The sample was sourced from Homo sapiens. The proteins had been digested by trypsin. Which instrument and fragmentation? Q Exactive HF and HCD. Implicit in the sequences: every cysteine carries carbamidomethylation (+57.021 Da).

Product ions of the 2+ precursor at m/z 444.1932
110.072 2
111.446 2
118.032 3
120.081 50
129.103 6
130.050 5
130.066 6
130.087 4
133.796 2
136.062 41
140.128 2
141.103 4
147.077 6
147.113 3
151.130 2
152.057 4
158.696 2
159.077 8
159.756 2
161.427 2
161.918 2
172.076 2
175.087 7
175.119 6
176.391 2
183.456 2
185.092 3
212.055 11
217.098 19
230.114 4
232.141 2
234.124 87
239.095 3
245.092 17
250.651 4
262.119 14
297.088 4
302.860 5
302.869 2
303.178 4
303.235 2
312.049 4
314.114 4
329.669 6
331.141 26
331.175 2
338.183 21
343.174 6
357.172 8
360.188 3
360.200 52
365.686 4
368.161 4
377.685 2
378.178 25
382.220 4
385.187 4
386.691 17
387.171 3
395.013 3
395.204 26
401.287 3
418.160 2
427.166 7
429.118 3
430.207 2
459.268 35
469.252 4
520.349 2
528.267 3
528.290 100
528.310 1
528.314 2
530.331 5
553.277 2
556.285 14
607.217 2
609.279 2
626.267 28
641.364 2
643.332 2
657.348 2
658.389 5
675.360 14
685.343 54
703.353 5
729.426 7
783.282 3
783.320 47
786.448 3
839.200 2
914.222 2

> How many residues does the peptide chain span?
7 residues.

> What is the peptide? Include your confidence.
NFS(ph)VGRQ (prob. 99%)

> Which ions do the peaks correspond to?
120.081: imm(F); 130.050: y1-NH3; 147.077: y1; 234.124: a2; 245.092: b2-NH3; 262.119: b2; 303.178: y2; 331.141: b3-H3PO4; 338.183: y6-H3PO4(2+); 343.174: y3-NH3; 360.200: y3; 387.171: y6(2+); 395.204: parent-H3PO4(2+); 429.118: b3; 430.207: b4-H3PO4; 459.268: y4; 528.290: y5-H3PO4; 626.267: y5; 643.332: b6-H3PO4; 675.360: y6-H3PO4

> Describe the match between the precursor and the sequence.
Error +2.3 ppm vs. calculated m/z 444.1922.

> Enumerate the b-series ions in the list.
b2 and b3.

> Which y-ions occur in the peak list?
y1, y2, y3, y4, y5 and y6.

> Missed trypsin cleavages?
It contains 1, located after R6.